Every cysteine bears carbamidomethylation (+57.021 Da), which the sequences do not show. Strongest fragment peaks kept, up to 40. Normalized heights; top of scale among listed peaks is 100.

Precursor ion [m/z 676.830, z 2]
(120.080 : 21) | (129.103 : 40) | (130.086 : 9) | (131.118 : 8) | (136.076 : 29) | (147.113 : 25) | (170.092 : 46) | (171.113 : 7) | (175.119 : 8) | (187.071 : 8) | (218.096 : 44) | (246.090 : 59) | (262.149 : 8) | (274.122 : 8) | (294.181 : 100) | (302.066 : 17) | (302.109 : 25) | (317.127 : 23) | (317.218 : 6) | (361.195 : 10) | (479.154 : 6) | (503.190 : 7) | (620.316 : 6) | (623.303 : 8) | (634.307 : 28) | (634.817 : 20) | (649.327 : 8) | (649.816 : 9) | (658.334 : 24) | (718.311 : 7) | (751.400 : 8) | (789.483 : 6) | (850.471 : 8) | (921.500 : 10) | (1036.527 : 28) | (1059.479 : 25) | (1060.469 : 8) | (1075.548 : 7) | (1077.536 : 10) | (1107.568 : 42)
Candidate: NMADAVKDVDFK (prob. 0.99)
PTMs: none
Molecular formula: C58H93N15O20S
Calculated monoisotopic mass: 1351.6442 Da
Protein match: Aspartate--tRNA ligase (aspS, A0A3S6QUK1)
Position in protein: 299-310
Species: Liquorilactobacillus hordei
Observed mass: 1351.645 Da
Assigned peaks:
(120.080 : 21) [imm. F] | (129.103 : 40) [y1-H2O] | (130.086 : 9) [y1-NH3] | (131.118 : 8) [n/a] | (136.076 : 29) [n/a] | (147.113 : 25) [y1] | (170.092 : 46) [n/a] | (171.113 : 7) [internal AV] | (175.119 : 8) [n/a] | (187.071 : 8) [internal AD] | (218.096 : 44) [a2] | (246.090 : 59) [b2] | (262.149 : 8) [n/a] | (274.122 : 8) [n/a] | (294.181 : 100) [y2] | (302.066 : 17) [n/a] | (302.109 : 25) [n/a] | (317.127 : 23) [b3] | (317.218 : 6) [n/a] | (361.195 : 10) [n/a] | (479.154 : 6) [n/a] | (503.190 : 7) [b5] | (620.316 : 6) [n/a] | (623.303 : 8) [y5] | (634.307 : 28) [n/a] | (634.817 : 20) [n/a] | (649.327 : 8) [n/a] | (649.816 : 9) [n/a] | (658.334 : 24) [n/a] | (718.311 : 7) [n/a] | (751.400 : 8) [y6] | (789.483 : 6) [n/a] | (850.471 : 8) [y7] | (921.500 : 10) [y8] | (1036.527 : 28) [y9] | (1059.479 : 25) [b10] | (1060.469 : 8) [n/a] | (1075.548 : 7) [n/a] | (1077.536 : 10) [n/a] | (1107.568 : 42) [y10]

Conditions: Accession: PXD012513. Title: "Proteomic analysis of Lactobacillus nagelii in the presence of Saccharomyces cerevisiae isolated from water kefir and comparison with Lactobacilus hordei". Recorded for this sample: organism: Liquorilactobacillus hordei; strain: TMW 1.1822; material: whole culture cells; treatment: none (single culture); time: 10 hour; medium: water kefir medium. Protease for the digest: trypsin. Data were collected with HCD fragmentation on Q Exactive HF.